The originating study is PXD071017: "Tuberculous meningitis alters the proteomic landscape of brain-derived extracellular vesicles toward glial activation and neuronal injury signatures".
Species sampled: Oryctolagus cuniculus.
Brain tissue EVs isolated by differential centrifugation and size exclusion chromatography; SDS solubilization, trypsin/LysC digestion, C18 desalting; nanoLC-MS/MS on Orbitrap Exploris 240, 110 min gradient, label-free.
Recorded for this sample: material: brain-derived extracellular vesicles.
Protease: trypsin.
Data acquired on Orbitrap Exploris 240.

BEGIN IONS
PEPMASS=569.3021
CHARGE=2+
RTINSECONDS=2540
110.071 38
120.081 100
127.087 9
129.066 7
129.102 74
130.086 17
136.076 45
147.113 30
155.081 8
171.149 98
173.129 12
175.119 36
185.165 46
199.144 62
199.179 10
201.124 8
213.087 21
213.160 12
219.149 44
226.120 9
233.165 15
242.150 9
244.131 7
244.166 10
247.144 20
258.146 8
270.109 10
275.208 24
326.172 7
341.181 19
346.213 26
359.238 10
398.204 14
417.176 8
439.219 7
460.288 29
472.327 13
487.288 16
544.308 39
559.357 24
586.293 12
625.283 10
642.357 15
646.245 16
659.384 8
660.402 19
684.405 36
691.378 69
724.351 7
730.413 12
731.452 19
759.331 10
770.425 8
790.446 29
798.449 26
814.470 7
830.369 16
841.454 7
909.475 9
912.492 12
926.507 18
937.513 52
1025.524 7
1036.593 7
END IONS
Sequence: AGPGGVGLPEQR
Certainty: probable
PTMs: none
Elemental formula: C48H80N16O16
Calculated monoisotopic mass: 1136.5938 Da
Precursor mass error: -3.7 ppm
Explained intensity: 7%
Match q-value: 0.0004
Measured neutral mass: 1136.590 Da
Order not shown by the fragments: A1-G2, V6-G7, L8-Q11
What each peak is: y1 = 175.119; y7 = 798.449; y5 = 642.357; y9 = 912.492; b3 = 226.120; b2 = 129.066
Probable second peptide in the scan: VVFVFGPDKK (2+, m/z 568.33): y1 = 147.113; b2 = 199.144; y2 = 275.208; b3 = 346.213; y4 = 487.288; y5 = 544.308; y6 = 691.378; y7 = 790.446; y8 = 937.513